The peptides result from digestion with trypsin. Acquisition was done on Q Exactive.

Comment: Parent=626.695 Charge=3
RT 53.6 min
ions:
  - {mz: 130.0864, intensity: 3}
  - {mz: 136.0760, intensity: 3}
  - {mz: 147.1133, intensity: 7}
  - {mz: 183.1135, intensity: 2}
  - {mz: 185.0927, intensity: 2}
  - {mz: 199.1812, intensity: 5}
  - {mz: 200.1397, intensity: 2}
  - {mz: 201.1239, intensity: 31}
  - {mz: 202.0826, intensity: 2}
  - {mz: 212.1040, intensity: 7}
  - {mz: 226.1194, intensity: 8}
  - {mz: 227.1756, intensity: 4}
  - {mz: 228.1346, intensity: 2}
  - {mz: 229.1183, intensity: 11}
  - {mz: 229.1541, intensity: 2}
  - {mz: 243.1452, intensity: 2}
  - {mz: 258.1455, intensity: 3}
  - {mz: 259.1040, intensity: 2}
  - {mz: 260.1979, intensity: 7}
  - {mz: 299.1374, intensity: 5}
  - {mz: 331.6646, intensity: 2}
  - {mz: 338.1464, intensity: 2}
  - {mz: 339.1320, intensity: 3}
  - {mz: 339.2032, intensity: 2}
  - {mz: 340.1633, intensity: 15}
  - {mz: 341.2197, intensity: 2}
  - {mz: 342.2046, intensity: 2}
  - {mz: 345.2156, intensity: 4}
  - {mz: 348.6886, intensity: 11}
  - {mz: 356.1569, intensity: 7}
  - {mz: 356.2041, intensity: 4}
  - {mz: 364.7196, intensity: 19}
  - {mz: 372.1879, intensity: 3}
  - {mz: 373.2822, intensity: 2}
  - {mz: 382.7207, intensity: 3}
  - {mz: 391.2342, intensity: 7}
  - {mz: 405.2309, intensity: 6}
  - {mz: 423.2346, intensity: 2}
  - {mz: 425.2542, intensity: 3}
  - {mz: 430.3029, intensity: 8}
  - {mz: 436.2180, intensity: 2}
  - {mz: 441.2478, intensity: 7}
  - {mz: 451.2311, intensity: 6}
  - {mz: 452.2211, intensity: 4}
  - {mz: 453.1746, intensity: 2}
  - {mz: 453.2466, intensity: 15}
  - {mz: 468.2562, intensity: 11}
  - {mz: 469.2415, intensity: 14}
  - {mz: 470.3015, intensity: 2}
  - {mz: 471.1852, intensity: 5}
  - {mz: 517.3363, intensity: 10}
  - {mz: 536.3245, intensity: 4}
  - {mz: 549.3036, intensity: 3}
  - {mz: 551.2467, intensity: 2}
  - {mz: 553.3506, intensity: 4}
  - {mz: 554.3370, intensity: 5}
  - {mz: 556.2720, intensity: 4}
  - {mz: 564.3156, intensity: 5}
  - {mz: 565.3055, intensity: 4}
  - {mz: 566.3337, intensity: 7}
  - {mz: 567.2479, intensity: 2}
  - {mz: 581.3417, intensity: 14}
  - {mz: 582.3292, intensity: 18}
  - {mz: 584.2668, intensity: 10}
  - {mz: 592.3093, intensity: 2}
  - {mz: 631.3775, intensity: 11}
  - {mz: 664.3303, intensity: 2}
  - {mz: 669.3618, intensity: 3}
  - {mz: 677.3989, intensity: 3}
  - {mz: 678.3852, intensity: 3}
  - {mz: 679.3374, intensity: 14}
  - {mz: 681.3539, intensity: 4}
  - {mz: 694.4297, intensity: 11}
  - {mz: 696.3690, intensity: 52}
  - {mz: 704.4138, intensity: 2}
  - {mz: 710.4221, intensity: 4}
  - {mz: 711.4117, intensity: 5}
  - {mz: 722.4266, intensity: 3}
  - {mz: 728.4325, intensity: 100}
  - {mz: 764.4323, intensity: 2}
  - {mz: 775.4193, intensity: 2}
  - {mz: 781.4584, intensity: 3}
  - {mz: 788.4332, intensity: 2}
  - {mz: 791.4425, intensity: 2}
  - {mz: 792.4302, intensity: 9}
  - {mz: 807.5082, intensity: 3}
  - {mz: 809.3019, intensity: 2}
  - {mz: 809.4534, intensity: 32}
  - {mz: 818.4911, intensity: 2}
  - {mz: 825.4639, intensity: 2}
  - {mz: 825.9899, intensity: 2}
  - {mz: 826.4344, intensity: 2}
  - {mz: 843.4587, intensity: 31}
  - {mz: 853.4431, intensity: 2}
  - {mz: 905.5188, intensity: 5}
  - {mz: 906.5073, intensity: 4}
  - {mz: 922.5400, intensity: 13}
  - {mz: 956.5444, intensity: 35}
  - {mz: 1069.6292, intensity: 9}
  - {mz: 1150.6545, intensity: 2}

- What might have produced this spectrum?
  DIKPQNLLLDPNSGILK [confident, 99%]

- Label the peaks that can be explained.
  y7+ at 728.4325, b6+ at 696.3690, y9+ at 956.5444, b7+ at 809.4534, a2+ at 201.1239, y8+ at 843.4587, y7++ at 364.7196, b5+ at 582.3292, internal PQNL at 453.2466, internal PQN at 340.1633, internal PNSGI at 469.2415, b6-NH3+ at 679.3374, b8+ at 922.5400, y6+ at 631.3775, internal KPQN at 468.2562, b6++ at 348.6886, b2+ at 229.1183, y5+ at 517.3363, b7-NH3+ at 792.4302, y10+ at 1069.6292, internal PQ at 226.1194, y4+ at 430.3029, internal PN at 212.1040, internal PNSG at 356.1569, y2+ at 260.1979, internal PQNLL at 566.3337, y1+ at 147.1133, b7++ at 405.2309, y7-NH3+ at 711.4117, b5-H2O+ at 564.3156, internal PNS at 299.1374, b8-NH3+ at 905.5188, internal LL-CO at 199.1812, b5-NH3+ at 565.3055, y7-H2O+ at 710.4221, internal LL at 227.1756, y7-NH3++ at 356.2041, y1-NH3+ at 130.0864, internal SGI at 258.1455, a7+ at 781.4584, internal NSGI at 372.1879, internal NL-CO at 200.1397, internal LLD at 342.2046, b7-H2O+ at 791.4425, y3+ at 373.2822, internal NS at 202.0826, internal NSG at 259.1040, internal NL at 228.1346, b10+ at 1150.6545, internal NLL at 341.2197, b3-H2O+ at 339.2032, y8-NH3+ at 826.4344

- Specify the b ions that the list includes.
  b2, b5, b6, b7, b8 and b10.

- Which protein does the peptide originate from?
  Protein kinase domain-containing protein (FUG_LOCUS122030, A0A2H3HJG0, Gibberella zeae), residues 160 to 176.

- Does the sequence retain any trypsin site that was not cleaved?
  The peptide contains none.

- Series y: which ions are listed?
  y1, y2, y3, y4, y5, y6, y7, y8, y9 and y10.